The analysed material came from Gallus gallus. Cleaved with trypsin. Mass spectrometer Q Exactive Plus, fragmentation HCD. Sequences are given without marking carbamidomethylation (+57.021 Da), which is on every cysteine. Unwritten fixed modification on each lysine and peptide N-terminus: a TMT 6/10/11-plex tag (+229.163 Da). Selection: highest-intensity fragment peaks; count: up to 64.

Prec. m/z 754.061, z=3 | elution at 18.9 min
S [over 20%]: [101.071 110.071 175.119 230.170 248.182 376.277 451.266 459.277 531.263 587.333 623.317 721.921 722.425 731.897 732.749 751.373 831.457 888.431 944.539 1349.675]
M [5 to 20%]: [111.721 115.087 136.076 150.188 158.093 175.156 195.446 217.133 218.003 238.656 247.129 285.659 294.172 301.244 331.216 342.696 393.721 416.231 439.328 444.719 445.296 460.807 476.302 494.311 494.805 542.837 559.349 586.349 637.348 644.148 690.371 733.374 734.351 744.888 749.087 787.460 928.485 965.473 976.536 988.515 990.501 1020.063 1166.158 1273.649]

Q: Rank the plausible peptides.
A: TQQPFLSNQVHQGDLYR (99%)

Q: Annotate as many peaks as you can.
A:
101.071: imm Q
110.071: imm H
136.076: imm Y
158.093: y1-NH3
175.119: y1
230.170: intact tag
331.216: b1
444.719: y7^2
451.266: y3
459.277: b2
587.333: b3
623.317: y5
734.351: y6-NH3
751.373: y6
831.457: b5
888.431: y7
944.539: b6
965.473: y16^2

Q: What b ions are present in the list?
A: b1, b2, b3, b5 and b6.

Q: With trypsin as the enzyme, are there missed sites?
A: None were missed.

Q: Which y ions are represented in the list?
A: y1, y3, y5, y6, y7 and y16.